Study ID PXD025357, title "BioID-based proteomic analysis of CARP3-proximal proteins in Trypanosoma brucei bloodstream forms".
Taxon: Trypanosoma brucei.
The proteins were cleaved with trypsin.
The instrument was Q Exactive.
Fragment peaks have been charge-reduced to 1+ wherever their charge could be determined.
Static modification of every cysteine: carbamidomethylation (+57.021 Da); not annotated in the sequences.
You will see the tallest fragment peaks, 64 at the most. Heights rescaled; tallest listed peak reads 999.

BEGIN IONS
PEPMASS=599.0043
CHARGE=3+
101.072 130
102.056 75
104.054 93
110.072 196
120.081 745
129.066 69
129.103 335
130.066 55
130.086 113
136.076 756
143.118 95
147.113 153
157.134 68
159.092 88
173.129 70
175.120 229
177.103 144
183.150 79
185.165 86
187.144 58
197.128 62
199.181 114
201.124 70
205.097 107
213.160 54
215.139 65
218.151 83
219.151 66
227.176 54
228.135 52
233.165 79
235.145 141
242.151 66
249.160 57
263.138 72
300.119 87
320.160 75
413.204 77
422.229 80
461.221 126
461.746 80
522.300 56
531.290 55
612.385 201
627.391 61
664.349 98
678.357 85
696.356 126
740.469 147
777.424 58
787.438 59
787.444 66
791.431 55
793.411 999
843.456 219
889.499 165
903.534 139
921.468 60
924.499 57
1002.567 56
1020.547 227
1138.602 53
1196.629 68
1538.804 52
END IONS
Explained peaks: 101.072 (imm(Q)) | 120.081 (imm(F)) | 129.103 (y1-18) | 130.086 (y1-17) | 136.076 (imm(Y)) | 147.113 (y1) | 300.119 (PSD internal) | 413.204 (PSDL internal) | 627.391 (b6) | 678.357 (y6-18) | 696.356 (y6) | 740.469 (b7) | 777.424 (y14^2) | 793.411 (y7) | 903.534 (b8)
Suggested sequence: LKGQTVLYVPSDLFSK
Confidence: high
Modifications: none
Monoisotopic mass: 1793.9927 Da
Precursor mass error: -0.9 ppm
Share of listed intensity explained: 47%
Neutral mass: 1793.991 Da